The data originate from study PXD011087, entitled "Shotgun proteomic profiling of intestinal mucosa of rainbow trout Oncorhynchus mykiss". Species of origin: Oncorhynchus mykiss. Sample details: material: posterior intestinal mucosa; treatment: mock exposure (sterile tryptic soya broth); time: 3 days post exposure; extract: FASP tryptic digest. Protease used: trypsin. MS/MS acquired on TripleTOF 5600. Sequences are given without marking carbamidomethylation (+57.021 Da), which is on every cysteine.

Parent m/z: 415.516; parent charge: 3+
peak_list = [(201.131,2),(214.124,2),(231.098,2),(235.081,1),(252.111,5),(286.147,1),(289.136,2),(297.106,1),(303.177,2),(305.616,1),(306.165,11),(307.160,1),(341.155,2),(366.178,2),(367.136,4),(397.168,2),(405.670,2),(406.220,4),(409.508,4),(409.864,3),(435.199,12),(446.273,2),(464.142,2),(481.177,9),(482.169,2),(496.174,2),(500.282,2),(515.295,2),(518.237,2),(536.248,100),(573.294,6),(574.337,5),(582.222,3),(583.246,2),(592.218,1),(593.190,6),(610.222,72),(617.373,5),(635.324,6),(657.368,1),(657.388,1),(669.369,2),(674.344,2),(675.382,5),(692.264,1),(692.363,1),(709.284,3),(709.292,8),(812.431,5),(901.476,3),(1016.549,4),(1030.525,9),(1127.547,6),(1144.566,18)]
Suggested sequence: NHDNEVTEMR (0.99)
Bonds covered: 7 of 9
Measured neutral mass: 1243.526 Da
Order not fixed by the main ion series: N1-H2, M9-R10
Fragment assignments:
- 231.098: internal TE
- 235.081: b2-NH3
- 252.111: b2
- 289.136: y2-NH3
- 297.106: b5-NH3(2+)
- 305.616: b5(2+)
- 306.165: y2
- 367.136: b3
- 405.670: b7(2+)
- 409.508: prec-H2O(3+)
- 435.199: y3
- 481.177: b4
- 518.237: y4-H2O
- 536.248: y4
- 592.218: b5-H2O
- 593.190: b5-NH3
- 610.222: b5
- 635.324: y5
- 692.264: b6-NH3
- 709.292: b6